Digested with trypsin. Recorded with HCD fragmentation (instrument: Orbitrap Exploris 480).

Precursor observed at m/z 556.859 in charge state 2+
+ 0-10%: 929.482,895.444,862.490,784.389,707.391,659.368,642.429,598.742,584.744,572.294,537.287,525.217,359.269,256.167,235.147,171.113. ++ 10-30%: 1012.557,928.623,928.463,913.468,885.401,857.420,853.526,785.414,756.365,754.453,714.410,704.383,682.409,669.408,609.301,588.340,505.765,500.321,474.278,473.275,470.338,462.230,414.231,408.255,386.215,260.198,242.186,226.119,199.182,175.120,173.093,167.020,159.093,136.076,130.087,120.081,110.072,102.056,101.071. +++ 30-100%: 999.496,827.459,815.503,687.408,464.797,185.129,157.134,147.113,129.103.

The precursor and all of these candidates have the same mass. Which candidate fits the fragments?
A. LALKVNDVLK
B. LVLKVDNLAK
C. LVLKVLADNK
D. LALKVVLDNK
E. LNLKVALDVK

LALKVNDVLK, candidate A. Matched b and y ions per candidate: 12 for A, 3 for B, 3 for C, 8 for D and 2 for E.

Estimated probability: 0.99
Identified fragments: 147.113 -> y1, 260.198 -> y2, 359.269 -> y3, 588.340 -> y5, 687.408 -> y6, 815.503 -> y7, 408.255 -> y7^2+, 464.797 -> y8^2+, 500.321 -> y9^2+, 185.129 -> b2, 754.453 -> b7, 853.526 -> b8, 129.103 -> y1-H2O, 130.087 -> y1-NH3, 242.186 -> y2-H2O, 157.134 -> a2